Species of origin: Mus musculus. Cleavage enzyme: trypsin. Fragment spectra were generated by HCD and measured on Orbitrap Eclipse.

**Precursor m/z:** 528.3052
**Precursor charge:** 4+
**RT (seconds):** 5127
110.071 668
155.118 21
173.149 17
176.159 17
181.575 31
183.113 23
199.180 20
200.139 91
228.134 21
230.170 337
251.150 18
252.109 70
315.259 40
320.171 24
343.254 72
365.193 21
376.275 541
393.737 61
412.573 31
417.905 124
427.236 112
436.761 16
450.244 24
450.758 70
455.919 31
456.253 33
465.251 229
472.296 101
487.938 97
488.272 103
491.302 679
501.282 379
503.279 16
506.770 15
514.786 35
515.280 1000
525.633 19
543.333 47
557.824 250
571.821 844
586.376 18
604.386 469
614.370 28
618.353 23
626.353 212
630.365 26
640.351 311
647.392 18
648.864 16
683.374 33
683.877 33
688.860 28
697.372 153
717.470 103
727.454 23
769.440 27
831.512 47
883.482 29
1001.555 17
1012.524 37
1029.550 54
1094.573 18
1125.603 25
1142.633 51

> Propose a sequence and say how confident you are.
- (tmt)-IEASRNELHNLLDK(tmt) (0.99)

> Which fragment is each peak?
110.07 is imm(H); 200.14 is internal NL-CO; 228.13 is internal NL; 230.17 is cleaved tag; 251.15 is internal LH; 252.11 is internal HN; 315.26 is a1+; 343.25 is b1+; 365.19 is internal LHN; 376.28 is y1+; 393.74 is b5++; 427.24 is b9+++; 450.76 is b6++; 465.25 is b10+++; 472.30 is b2+; 491.30 is y2+; 506.77 is b7-NH3++; 515.28 is b7++; 543.33 is b3+; 571.82 is b8++; 586.38 is y3-H2O+; 604.39 is y3+; 630.37 is b4+; 640.35 is b9++; 688.86 is b10-NH3++; 697.37 is b10++; 717.47 is y4+; 769.44 is b5-NH3+; 831.51 is y5+; 883.48 is b6-NH3+; 1001.56 is a7+; 1012.52 is b7-NH3+; 1029.55 is b7+; 1125.60 is b8-NH3+; 1142.63 is b8+

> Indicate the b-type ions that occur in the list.
b1, b2, b3, b4, b5, b6, b7, b8, b9 and b10.

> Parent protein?
ADP-ribosylation factor-like protein 8B (Arl8b, Q9CQW2), residues 104 to 117.

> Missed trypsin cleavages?
The number of missed sites is 1: after R5.

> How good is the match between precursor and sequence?
The calculated m/z comes out at 528.3060, for an error of -1.5 ppm.